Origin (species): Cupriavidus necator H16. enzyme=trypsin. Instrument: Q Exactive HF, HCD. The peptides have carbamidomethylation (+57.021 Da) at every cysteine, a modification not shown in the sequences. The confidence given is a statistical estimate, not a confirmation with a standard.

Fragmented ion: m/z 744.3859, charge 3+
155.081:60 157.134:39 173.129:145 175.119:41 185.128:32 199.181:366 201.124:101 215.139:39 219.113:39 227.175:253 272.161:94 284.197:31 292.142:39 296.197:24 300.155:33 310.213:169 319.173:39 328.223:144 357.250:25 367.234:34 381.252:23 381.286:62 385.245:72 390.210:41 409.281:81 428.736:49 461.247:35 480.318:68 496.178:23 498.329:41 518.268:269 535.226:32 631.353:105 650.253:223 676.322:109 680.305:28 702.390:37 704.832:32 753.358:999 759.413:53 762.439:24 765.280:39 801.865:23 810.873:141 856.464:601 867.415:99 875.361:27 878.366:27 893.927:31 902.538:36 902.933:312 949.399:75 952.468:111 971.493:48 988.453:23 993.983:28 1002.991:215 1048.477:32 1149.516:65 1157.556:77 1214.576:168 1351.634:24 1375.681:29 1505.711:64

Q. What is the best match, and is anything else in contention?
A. LLTVAIDPGHGGEDPGAIGAAGSR (near certain, 99%)

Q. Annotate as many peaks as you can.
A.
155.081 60 PG internal
157.134 39 AI-CO internal
173.129 145 TV-CO internal
175.119 41 y1
185.128 32 AI internal
199.181 366 a2
201.124 101 TV internal
215.139 39 LT internal
219.113 39 ?
227.175 253 b2
272.161 94 TVA internal
284.197 31 VAI internal
292.142 39 PGH internal
296.197 24 ?
300.155 33 AID internal
310.213 169 b3-H2O
319.173 39 y3
328.223 144 b3
357.250 25 ?
367.234 34 ?
381.252 23 ?
381.286 62 ?
385.245 72 LTVA internal
390.210 41 y4
409.281 81 b4-H2O
428.736 49 y10++
461.247 35 y5
480.318 68 b5-H2O
496.178 23 ?
498.329 41 b5
518.268 269 y6
535.226 32 PGHGGE internal
631.353 105 y7
650.253 223 ?
676.322 109 y15++
680.305 28 ?
702.390 37 y8
704.832 32 y16++
753.358 999 y17++
759.413 53 y9
762.439 24 ?
765.280 39 ?
801.865 23 y18-H2O++
810.873 141 y18++
856.464 601 y10
867.415 99 y19++
875.361 27 ?
878.366 27 ?
893.927 31 y20-H2O++
902.538 36 ?
902.933 312 y20++
949.399 75 ?
952.468 111 y21++
971.493 48 y11
988.453 23 ?
993.983 28 y22-H2O++
1002.991 215 y22++
1048.477 32 ?
1149.516 65 ?
1157.556 77 y13
1214.576 168 y14
1351.634 24 y15
1375.681 29 b14
1505.711 64 y17